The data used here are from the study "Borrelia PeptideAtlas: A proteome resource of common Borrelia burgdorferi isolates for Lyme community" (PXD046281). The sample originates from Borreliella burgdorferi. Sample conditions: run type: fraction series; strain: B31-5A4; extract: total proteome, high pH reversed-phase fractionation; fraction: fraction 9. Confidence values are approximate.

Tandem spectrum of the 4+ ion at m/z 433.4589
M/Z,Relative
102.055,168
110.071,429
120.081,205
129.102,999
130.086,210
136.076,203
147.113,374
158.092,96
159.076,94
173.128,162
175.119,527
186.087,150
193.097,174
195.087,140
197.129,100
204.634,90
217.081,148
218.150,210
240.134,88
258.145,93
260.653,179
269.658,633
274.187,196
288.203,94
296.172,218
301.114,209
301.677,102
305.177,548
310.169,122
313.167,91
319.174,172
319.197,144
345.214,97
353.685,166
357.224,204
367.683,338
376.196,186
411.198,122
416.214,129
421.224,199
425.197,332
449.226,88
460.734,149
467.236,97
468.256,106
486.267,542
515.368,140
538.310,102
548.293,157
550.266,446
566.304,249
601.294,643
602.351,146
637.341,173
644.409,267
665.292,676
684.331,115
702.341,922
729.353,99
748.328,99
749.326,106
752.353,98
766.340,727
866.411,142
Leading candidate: HGKGSVANDVTDEM(ox)VR
Confidence: very high
PTMs: oxidation on M14; Formula: C69H115N23O27S; Stretches of unproven order: H1-G2, K3-S5
Peak identities:
ion	m/z
y6-64	702.341
y6	766.340
y5	665.292
y5-64	601.294
y4-64	486.267
y1	175.119
y4	550.266
imm. H	110.071
b8-17^2	367.683
b9-17^2	425.197
b6	566.304
AND internal	301.114
y3-64	357.224
y3	421.224
y2	274.187
b8^2	376.196
b7	637.341
b7^2	319.174
imm. E	102.055
b6-18	548.293
AN internal	186.087
TD internal	217.081
b9	866.411
b2	195.087
b7-18^2	310.169
a6	538.310
y6-18	748.328
b5	467.236
y1-17	158.092
SVA internal	258.145
b5-18	449.226
SVA-18 internal	240.134